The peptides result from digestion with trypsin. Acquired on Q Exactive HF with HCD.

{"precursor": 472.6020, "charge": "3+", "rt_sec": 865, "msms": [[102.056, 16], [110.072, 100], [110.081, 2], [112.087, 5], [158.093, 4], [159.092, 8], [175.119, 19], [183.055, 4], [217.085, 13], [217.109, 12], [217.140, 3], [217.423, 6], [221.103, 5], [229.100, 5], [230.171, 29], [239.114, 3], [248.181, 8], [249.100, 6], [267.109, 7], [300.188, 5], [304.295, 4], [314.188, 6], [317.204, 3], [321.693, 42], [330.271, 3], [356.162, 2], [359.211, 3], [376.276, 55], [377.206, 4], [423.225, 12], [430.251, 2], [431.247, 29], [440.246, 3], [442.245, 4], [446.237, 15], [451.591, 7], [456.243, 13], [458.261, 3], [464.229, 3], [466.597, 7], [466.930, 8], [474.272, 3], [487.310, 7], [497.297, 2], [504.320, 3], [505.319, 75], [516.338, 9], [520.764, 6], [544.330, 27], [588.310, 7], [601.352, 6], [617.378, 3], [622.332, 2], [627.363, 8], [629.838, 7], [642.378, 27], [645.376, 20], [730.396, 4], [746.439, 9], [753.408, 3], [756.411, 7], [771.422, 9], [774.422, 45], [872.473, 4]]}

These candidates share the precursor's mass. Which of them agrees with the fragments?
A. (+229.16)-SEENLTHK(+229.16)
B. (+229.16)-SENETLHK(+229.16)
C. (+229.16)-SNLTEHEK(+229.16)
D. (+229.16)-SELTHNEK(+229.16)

Selected: C, (+229.16)-SNLTEHEK(+229.16).

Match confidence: 0.99
Annotated peaks: imm. E = 102.056 | imm. H = 110.072 | tag ion = 230.171 | int. EH-CO = 239.114 | int. EH-H2O = 249.100 | int. EH = 267.109 | b1 = 317.204 | y3++ = 321.693 | y1 = 376.276 | y4-H2O++ = 377.206 | b2 = 431.247 | b6++ = 456.243 | parent-H2O+++ = 466.597 | parent-NH3+++ = 466.930 | y2-H2O = 487.310 | y2 = 505.319 | a3 = 516.338 | b7++ = 520.764 | b3 = 544.330 | b4-H2O = 627.363 | y3 = 642.378 | b4 = 645.376 | y4-H2O = 753.408 | b5-H2O = 756.411 | y4 = 771.422 | b5 = 774.422 | y5 = 872.473